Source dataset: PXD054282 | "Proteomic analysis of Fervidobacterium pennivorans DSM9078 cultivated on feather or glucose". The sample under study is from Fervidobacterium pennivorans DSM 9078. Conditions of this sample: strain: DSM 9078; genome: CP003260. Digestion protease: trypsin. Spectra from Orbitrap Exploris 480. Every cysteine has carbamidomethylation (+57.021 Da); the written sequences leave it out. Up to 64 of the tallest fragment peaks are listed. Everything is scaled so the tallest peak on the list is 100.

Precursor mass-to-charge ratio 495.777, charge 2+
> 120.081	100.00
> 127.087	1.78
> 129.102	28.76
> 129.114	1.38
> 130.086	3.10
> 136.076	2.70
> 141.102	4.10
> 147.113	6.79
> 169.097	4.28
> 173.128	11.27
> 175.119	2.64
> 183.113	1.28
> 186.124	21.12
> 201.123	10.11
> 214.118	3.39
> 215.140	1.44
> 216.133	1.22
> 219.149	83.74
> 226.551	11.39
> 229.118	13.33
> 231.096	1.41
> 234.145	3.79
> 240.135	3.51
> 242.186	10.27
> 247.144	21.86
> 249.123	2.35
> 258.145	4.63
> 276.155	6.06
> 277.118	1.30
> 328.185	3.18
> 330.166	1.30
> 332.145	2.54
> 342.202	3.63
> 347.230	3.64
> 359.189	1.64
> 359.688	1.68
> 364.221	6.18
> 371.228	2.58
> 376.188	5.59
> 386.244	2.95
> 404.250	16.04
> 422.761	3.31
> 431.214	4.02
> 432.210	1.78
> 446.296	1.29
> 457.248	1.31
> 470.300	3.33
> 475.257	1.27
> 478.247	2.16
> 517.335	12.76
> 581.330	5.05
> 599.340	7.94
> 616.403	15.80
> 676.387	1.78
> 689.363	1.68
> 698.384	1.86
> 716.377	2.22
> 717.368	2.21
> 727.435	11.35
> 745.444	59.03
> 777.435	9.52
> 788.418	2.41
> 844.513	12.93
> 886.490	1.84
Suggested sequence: NVTTEVISK (fairly high)
Elemental formula: C42H75N11O16
Intensity explained: 15%
Cleavages seen: 6 of 8
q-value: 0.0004
Source protein: UPF0597 protein Ferpe_1663 (Ferpe_1663, H9UDX8)
Neutral mass: 989.539 Da
Ion assignments:
m/z 129.102: y1-H2O
m/z 130.086: y1-NH3
m/z 147.113: y1
m/z 186.124: a2
m/z 214.118: b2
m/z 215.140: y4-NH3²⁺
m/z 216.133: y2-H2O
m/z 234.145: y2
m/z 347.230: y3
m/z 446.296: y4
m/z 676.387: y6
m/z 777.435: y7
Likely also present: FVEVIKEK (2+, m/z 496.29): b2 247.144, y2 276.155, b3 376.188, y3 404.250, b4 475.257, y4 517.335, y5 616.403, y6 745.444, y7 844.513